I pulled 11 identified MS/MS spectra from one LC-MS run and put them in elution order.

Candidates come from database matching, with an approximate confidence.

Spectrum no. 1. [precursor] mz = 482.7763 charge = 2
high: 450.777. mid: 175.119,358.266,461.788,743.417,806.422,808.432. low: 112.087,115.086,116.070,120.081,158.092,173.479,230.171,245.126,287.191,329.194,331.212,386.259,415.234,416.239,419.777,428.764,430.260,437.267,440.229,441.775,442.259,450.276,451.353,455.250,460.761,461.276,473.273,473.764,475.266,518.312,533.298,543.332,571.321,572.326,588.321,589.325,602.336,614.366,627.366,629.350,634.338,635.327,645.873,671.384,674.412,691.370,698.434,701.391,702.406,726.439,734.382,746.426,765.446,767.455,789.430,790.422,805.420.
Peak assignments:
- y1, 175.12
- y3, 331.21
- b1, 287.19
- b2, 386.26
- b3, 533.30
- b4, 634.34
- b5, 691.37
- b6, 790.42
- y1-NH3, 158.09
- y4-NH3, 415.23
- y6-CH4SO, 614.37
- b5-CH4SO, 627.37
- b6-CH4SO, 726.44
- a2, 358.27
- p-CH4SO 2+, 450.78
- p-H2O 2+, 473.76
- R-NH3 immonium, 112.09
- cleaved tag, 230.17
Candidate: [TMT6plex]-GVM[Oxidation]TGVR - very strong
Modified residues: a TMT 6/10/11-plex tag on the N-terminus and oxidation on M3
Elemental formula: C37[13C]4H74N11[15N]O12S
Theoretical neutral mass: 963.5374 Da
Intensity explained: 55%

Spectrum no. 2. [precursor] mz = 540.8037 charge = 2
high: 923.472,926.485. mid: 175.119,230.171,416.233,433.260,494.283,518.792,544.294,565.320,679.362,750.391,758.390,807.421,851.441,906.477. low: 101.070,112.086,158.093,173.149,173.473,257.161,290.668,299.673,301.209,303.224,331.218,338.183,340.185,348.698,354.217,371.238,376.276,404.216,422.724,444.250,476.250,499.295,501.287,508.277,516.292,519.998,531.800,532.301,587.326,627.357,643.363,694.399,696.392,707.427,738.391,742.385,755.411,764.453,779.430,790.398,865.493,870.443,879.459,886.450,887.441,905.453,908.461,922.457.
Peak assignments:
- y1, 175.12
- y4, 516.29
- y5, 587.33
- y6, 750.39
- b1, 331.22
- b2, 494.28
- b3, 565.32
- b4, 679.36
- b5, 807.42
- y1-NH3, 158.09
- y2-NH3, 257.16
- b5-NH3, 790.40
- a1, 303.22
- a5, 779.43
- p-H2O 2+, 531.80
- Q immonium, 101.07
- R-NH3 immonium, 112.09
- cleaved tag, 230.17
- p-H2O 2+ iso1, 532.30
Candidate: [TMT6plex]-TYANQVR - very strong
Modified residues: a TMT 6/10/11-plex tag on the N-terminus
Elemental formula: C44[13C]4H78N13[15N]O14
Theoretical neutral mass: 1079.5926 Da
Intensity explained: 35%

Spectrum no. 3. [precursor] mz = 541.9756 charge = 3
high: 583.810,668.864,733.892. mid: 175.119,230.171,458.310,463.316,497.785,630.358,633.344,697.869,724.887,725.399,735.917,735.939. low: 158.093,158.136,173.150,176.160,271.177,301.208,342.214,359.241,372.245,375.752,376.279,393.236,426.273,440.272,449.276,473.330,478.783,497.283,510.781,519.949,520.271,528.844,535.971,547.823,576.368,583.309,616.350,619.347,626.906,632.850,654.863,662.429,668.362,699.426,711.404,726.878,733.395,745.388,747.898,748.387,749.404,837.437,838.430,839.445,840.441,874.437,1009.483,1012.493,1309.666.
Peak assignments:
- y1, 175.12
- y3, 359.24
- y4, 458.31
- y6, 630.36
- y7, 745.39
- y8, 874.44
- y9 2+, 616.35
- b1, 393.24
- b2 2+, 375.75
- b3 2+, 440.27
- b4 2+, 497.79
- b6 2+, 583.81
- b7 2+, 633.34
- b8 2+, 668.86
- b9 2+, 725.40
- y1-NH3, 158.09
- y2-NH3, 271.18
- y3-NH3, 342.21
- p-H2O 3+, 535.97
- cleaved tag, 230.17
Candidate: [TMT6plex]-YK[TMT6plex]EDGDVAIR - very strong
Modified residues: a TMT 6/10/11-plex tag on the N-terminus and a TMT 6/10/11-plex tag on K2
Elemental formula: C66[13C]8H120N16[15N]2O22
Theoretical neutral mass: 1622.9034 Da
Intensity explained: 55%

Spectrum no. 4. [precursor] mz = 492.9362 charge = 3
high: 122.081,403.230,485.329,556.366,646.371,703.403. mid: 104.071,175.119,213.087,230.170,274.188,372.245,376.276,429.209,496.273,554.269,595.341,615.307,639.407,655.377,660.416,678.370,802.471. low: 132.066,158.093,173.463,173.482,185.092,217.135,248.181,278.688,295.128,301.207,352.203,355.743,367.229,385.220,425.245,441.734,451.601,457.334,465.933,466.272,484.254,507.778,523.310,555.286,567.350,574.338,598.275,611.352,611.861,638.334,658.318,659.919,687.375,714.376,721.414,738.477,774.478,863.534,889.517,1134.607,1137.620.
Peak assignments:
- y1, 376.28
- y2, 523.31
- y3, 638.33
- y5 2+, 441.73
- b1, 367.23
- b2, 496.27
- b3, 595.34
- y3-CH4SO, 574.34
- a3, 567.35
- cleaved tag, 230.17
Candidate: [TMT6plex]-HEVPFDM[Oxidation]K[TMT6plex] - strong
Modified residues: a TMT 6/10/11-plex tag on the N-terminus, oxidation on M7 and a TMT 6/10/11-plex tag on K8
Elemental formula: C61[13C]8H107N13[15N]2O18S
Theoretical neutral mass: 1475.7848 Da
Intensity explained: 9%

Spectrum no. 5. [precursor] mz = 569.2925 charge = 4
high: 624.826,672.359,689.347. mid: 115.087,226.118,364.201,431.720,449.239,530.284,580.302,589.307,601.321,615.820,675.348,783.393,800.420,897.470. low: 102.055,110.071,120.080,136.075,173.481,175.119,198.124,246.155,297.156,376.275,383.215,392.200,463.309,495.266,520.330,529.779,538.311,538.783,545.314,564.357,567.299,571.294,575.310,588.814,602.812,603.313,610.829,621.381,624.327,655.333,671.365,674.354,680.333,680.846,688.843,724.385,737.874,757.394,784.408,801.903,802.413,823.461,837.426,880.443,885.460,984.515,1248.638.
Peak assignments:
- y1, 175.12
- y2, 246.16
- y3, 383.22
- y4, 530.28
- y5, 601.32
- y6, 672.36
- y7, 800.42
- y8, 897.47
- y8 2+, 449.24
- b4 2+, 364.20
- b6 2+, 495.27
- b7 2+, 538.78
- b8 2+, 589.31
- b9, 1248.64
- b9 2+, 624.83
- b10 2+, 689.35
- b11 2+, 737.87
- b12 2+, 801.90
- b13 2+, 837.43
- y6-NH3, 655.33
- y7-NH3, 783.39
- y7-NH3 2+, 392.20
- y8-NH3, 880.44
- b7-H2O 2+, 529.78
- b8-H2O 2+, 580.30
- b9-H2O 2+, 615.82
- int(PQ-CO), 198.12
- int(PQ), 226.12
- int(PQA), 297.16
- E immonium, 102.06
- H immonium, 110.07
- F immonium, 120.08
- Y immonium, 136.08
Candidate: [TMT6plex]-ERPDVYSTAEPQAAFHAR - very strong
Modified residues: a TMT 6/10/11-plex tag on the N-terminus
Elemental formula: C97[13C]4H153N28[15N]O31
Theoretical neutral mass: 2273.1392 Da
Intensity explained: 71%

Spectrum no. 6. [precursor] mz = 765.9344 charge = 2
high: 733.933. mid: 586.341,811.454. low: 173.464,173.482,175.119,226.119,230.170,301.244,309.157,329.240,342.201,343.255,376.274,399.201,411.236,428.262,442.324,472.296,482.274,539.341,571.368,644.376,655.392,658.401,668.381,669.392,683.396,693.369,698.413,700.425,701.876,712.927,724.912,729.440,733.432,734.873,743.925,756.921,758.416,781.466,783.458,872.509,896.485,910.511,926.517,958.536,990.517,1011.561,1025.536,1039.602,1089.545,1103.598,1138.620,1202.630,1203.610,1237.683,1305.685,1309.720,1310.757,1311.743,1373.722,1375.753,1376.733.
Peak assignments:
- y1, 175.12
- y4, 428.26
- y6, 655.39
- y10, 1089.55
- y11, 1202.63
- b1, 329.24
- b2, 442.32
- b3, 571.37
- b4, 658.40
- b5, 729.44
- b7, 990.52
- b8, 1103.60
- y4-NH3, 411.24
- y10-CH4SO, 1025.54
- y11-CH4SO, 1138.62
- b7-CH4SO, 926.52
- b8-CH4SO, 1039.60
- a1, 301.24
- p-CH4SO 2+, 733.93
- p-H2O 2+, 756.92
- cleaved tag, 230.17
Candidate: [TMT6plex]-VLESAM[Oxidation]NLPGVR - strong
Modified residues: a TMT 6/10/11-plex tag on the N-terminus and oxidation on M6
Elemental formula: C63[13C]4H116N17[15N]O20S
Theoretical neutral mass: 1529.8439 Da
Intensity explained: 51%

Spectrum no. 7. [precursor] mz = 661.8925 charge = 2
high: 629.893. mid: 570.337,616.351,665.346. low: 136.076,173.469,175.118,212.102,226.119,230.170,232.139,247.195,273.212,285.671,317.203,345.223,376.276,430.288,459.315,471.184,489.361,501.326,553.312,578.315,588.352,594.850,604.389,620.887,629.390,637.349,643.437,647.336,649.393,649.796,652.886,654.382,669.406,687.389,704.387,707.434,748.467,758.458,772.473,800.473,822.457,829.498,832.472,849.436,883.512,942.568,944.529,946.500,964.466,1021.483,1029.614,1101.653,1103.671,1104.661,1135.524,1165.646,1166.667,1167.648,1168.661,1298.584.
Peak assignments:
- y1, 376.28
- y4, 707.43
- y5, 822.46
- b1, 317.20
- b2, 430.29
- b3, 501.33
- b4, 616.35
- b5, 687.39
- b6, 800.47
- y2-CH4SO, 459.32
- y4-CH4SO, 643.44
- y5-CH4SO, 758.46
- y6-CH4SO, 829.50
- b7-CH4SO, 883.51
- a4, 588.35
- a6, 772.47
- p-CH4SO 2+, 629.89
- p-H2O 2+, 652.89
- cleaved tag, 230.17
Candidate: [TMT6plex]-SLADALM[Oxidation]K[TMT6plex] - strong
Modified residues: a TMT 6/10/11-plex tag on the N-terminus, oxidation on M7 and a TMT 6/10/11-plex tag on K8
Elemental formula: C52[13C]8H105N11[15N]2O17S
Theoretical neutral mass: 1321.7681 Da
Intensity explained: 50%

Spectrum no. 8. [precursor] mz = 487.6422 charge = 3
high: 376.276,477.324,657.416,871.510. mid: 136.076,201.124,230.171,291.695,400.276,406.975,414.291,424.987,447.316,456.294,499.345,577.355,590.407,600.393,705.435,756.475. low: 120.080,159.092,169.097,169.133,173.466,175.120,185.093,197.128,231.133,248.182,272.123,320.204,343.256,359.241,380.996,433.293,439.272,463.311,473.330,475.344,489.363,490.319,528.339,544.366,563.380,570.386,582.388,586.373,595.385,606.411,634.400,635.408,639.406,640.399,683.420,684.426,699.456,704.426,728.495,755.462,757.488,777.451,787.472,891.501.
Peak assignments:
- y1, 376.28
- y2, 477.32
- y3, 590.41
- y4, 705.44
- b2, 400.28
- b3, 499.35
- b4, 600.39
- b5, 657.42
- b6, 756.48
- b7, 871.51
- y5-NH3, 787.47
- b4-H2O, 582.39
- b5-H2O, 639.41
- int(VT), 201.12
- int(GVD), 272.12
- cleaved tag, 230.17
Candidate: [TMT6plex]-GLVTGVDITK[TMT6plex] - very strong
Modified residues: a TMT 6/10/11-plex tag on the N-terminus and a TMT 6/10/11-plex tag on K10
Elemental formula: C60[13C]8H119N13[15N]2O19
Theoretical neutral mass: 1459.9016 Da
Intensity explained: 58%

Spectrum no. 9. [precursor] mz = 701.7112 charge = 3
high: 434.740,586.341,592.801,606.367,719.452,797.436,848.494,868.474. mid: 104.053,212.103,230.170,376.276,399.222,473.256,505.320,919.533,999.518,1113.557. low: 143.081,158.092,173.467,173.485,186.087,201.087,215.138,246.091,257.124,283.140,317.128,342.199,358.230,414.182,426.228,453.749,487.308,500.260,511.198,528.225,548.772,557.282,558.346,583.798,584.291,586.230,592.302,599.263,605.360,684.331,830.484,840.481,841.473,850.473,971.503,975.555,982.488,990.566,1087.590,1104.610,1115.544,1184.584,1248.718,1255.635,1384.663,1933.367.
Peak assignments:
- y1, 376.28
- y2, 505.32
- y3, 606.37
- y4, 719.45
- y5, 848.49
- y6, 919.53
- y7, 990.57
- y8, 1104.61
- b1, 358.23
- b2, 473.26
- b3, 586.34
- b5, 797.44
- b6, 868.47
- b7, 999.52
- b8, 1113.56
- b10, 1255.64
- b11, 1384.66
- y2-H2O, 487.31
- y5-H2O, 830.48
- y8-NH3, 1087.59
- b7-NH3, 982.49
- a3, 558.35
- a6, 840.48
- int(AA), 143.08
- int(NA-CO), 158.09
- int(NA), 186.09
- int(AE), 201.09
- int(PN), 212.10
- int(IT), 215.14
- int(MN), 246.09
- int(NAA), 257.12
- int(PNA), 283.14
- int(NAM), 317.13
- int(PNAM), 414.18
- int(PNAMN), 528.23
- int(PNAMNA), 599.26
- M immonium, 104.05
- cleaved tag, 230.17
Candidate: [TMT6plex]-QDLPNAMNAAEITEK[TMT6plex] - very strong
Modified residues: a TMT 6/10/11-plex tag on the N-terminus and a TMT 6/10/11-plex tag on K15
Elemental formula: C84[13C]8H153N21[15N]2O30S
Theoretical neutral mass: 2102.1083 Da
Intensity explained: 76%

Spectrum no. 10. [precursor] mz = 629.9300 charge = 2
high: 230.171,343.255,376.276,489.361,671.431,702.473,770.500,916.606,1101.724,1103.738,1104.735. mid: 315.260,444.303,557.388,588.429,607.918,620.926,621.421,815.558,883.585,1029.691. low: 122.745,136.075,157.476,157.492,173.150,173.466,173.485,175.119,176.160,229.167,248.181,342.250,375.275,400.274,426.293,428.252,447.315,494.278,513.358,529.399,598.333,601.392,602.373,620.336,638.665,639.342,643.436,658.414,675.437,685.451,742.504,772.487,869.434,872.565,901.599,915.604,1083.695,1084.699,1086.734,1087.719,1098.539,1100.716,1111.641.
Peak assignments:
- y1, 376.28
- y2, 489.36
- y3, 588.43
- y4, 702.47
- y5, 815.56
- y6, 916.61
- b1, 343.26
- b2, 444.30
- b3, 557.39
- b4, 671.43
- b5, 770.50
- b6, 883.59
- y4-NH3, 685.45
- b2-H2O, 426.29
- a1, 315.26
- a4, 643.44
- a5, 742.50
- p-H2O 2+, 620.93
- p-NH3 2+, 621.42
- int(TLNV), 428.25
- cleaved tag, 230.17
Candidate: [TMT6plex]-ITLNVIK[TMT6plex] - very strong
Modified residues: a TMT 6/10/11-plex tag on the N-terminus and a TMT 6/10/11-plex tag on K7
Elemental formula: C53[13C]8H109N11[15N]2O14
Theoretical neutral mass: 1257.8426 Da
Intensity explained: 62%

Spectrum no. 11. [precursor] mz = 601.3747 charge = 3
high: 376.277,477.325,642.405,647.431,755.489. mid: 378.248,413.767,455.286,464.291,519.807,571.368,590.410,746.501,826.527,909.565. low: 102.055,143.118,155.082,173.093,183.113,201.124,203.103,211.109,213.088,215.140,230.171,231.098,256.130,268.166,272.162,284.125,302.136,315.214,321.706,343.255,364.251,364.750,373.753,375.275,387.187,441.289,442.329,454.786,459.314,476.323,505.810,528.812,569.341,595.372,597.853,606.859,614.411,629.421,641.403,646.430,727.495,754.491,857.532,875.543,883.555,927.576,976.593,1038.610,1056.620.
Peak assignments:
- y1, 376.28
- y2, 477.33
- y3, 590.41
- y4, 647.43
- y5, 746.50
- y5 2+, 373.75
- y6, 875.54
- y7, 976.59
- b1, 343.26
- b2, 442.33
- b3, 571.37
- b4, 642.41
- b5, 755.49
- b6, 826.53
- b7, 927.58
- b8, 1056.62
- y2-H2O, 459.31
- y4-H2O, 629.42
- y4-H2O 2+, 315.21
- y5-H2O 2+, 364.75
- y6-H2O, 857.53
- b7-H2O, 909.57
- b8-H2O, 1038.61
- a4, 614.41
- a5, 727.50
- p-H2O 3+, 595.37
- int(AT-H2O), 155.08
- int(AT), 173.09
- int(TE-CO), 203.10
- int(TE-H2O), 213.09
- int(LT), 215.14
- int(TE), 231.10
- int(GLT), 272.16
- int(ATE-H2O), 284.13
- int(ATE), 302.14
- int(TEVG), 387.19
- E immonium, 102.06
- cleaved tag, 230.17
Candidate: [TMT6plex]-LVEAIATEVGLTK[TMT6plex] - very strong
Modified residues: a TMT 6/10/11-plex tag on the N-terminus and a TMT 6/10/11-plex tag on K13
Elemental formula: C76[13C]8H146N16[15N]2O24
Theoretical neutral mass: 1801.0966 Da
Intensity explained: 77%

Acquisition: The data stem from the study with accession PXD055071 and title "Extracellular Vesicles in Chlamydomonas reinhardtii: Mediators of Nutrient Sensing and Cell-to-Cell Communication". The sample material stems from Chlamydomonas reinhardtii. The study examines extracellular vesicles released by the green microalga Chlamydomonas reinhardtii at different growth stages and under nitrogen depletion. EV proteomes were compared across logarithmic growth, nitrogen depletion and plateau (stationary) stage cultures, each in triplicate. The proteins were cleaved with trypsin. Fragmentation: HCD; instrument: Orbitrap Fusion.